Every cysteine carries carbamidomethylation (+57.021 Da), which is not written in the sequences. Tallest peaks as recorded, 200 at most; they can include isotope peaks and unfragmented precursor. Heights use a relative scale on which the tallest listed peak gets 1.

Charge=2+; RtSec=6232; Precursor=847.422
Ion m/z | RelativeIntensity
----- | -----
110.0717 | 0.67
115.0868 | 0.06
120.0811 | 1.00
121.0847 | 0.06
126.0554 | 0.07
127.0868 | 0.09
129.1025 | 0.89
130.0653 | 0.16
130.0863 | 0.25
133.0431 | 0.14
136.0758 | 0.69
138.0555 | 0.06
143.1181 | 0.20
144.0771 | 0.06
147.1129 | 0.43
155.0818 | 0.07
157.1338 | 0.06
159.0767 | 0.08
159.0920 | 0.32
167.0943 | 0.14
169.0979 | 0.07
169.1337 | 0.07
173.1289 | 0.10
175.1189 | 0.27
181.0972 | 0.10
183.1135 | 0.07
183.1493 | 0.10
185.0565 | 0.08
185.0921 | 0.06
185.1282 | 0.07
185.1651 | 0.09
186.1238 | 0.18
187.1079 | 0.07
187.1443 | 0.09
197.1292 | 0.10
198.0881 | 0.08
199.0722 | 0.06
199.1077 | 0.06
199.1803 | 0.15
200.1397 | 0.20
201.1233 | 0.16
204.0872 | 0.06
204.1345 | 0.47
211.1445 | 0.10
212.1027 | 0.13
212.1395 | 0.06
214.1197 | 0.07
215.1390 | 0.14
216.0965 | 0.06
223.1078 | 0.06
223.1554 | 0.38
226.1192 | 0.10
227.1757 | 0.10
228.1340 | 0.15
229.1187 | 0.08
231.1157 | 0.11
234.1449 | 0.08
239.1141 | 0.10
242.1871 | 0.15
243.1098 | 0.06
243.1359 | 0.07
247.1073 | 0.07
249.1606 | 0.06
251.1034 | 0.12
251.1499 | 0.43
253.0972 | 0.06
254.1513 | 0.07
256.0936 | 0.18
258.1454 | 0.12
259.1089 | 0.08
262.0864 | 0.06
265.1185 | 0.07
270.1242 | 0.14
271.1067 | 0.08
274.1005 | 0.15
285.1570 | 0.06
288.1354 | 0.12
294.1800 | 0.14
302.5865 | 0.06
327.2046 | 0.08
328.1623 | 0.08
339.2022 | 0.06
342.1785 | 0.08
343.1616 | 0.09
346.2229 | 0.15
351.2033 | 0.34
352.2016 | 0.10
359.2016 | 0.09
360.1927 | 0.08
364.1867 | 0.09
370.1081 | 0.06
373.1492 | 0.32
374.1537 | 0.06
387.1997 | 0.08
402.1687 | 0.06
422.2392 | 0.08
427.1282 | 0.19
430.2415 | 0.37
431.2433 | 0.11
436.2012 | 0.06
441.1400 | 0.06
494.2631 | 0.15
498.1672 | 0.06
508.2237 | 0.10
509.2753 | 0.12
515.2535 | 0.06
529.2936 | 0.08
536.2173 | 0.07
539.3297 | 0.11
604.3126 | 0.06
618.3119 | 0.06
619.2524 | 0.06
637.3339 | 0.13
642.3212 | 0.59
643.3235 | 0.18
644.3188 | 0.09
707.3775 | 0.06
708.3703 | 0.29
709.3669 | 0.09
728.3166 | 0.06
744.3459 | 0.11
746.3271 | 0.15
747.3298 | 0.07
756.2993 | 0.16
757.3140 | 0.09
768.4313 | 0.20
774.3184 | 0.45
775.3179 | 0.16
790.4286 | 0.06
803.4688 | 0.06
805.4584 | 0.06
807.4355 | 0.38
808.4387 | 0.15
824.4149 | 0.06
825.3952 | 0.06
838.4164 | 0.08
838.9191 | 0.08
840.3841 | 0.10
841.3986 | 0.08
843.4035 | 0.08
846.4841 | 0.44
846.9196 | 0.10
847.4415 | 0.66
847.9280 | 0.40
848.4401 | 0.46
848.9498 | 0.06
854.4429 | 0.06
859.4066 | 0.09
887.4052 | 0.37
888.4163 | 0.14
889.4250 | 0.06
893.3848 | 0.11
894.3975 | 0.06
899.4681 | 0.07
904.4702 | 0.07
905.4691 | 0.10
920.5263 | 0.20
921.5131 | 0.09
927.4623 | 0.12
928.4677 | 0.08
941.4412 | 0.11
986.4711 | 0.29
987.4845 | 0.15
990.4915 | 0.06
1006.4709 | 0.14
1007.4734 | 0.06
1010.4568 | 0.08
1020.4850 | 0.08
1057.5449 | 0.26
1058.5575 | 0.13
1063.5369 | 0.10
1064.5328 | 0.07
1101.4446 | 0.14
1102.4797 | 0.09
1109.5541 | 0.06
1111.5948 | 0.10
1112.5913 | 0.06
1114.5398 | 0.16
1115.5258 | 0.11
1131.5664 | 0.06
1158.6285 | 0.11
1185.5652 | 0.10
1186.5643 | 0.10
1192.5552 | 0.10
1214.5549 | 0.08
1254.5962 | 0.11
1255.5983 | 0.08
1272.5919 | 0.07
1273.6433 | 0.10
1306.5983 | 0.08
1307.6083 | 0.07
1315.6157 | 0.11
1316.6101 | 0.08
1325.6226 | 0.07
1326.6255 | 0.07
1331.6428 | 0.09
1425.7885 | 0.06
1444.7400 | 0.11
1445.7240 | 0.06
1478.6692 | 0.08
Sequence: (-17.03)-QFNYTHIVAGASAFGK [0.99]
Chemical formula: C79H112N20O22; Cleavages seen: 14 of 15; Measured neutral mass: 1692.829 Da
Peak assignments: 110.0717 (imm H), 120.0811 (imm F), 121.0847 (imm F isotope), 129.1025 (y_1-H2O+), 130.0863 (y_1-NH3+), 136.0758 (imm Y), 147.1129 (y_1+), 186.1238 (y_2-H2O+), 187.1079 (y_2-NH3+), 198.0881 (internal-GAS-H2O), 204.1345 (y_2+), 216.0965 (internal-GAS), 228.1340 (internal-VAG), 231.1157 (a_2+), 259.1089 (b_2+), 351.2033 (y_3+), 373.1492 (b_3+), 374.1537 (b_3+ isotope), 422.2392 (y_4+), 509.2753 (y_5+), 529.2936 (y_11++), 536.2173 (b_4+), 619.2524 (b_5-H2O+), 637.3339 (y_7+), 708.3703 (y_8+), 746.3271 (a_6+), 747.3298 (a_6+ isotope), 756.2993 (b_6-H2O+), 774.3184 (b_6+), 775.3179 (b_6+ isotope), 807.4355 (y_9+), 808.4387 (y_9+ isotope), 838.4164 (precursor-H2O++), 838.9191 (precursor-H2O++ isotope), 859.4066 (a_7+), 887.4052 (b_7+), 888.4163 (b_7+ isotope), 889.4250 (b_7+ 2nd isotope), 920.5263 (y_10+), 986.4711 (b_8+), 1114.5398 (b_10+), 1158.6285 (y_12+), 1185.5652 (b_11+), 1186.5643 (b_11+ isotope), 1254.5962 (b_12-H2O+), 1255.5983 (b_12-H2O+ isotope), 1272.5919 (b_12+), 1325.6226 (b_13-H2O+), 1326.6255 (b_13-H2O+ isotope)

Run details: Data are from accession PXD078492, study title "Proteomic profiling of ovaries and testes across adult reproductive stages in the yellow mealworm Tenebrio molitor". Species of origin: Tenebrio molitor. Experimental condition: material: ovary; time: 1 days post-eclosion. The protein sample was treated with trypsin for digestion. Acquired on Q Exactive HF with HCD.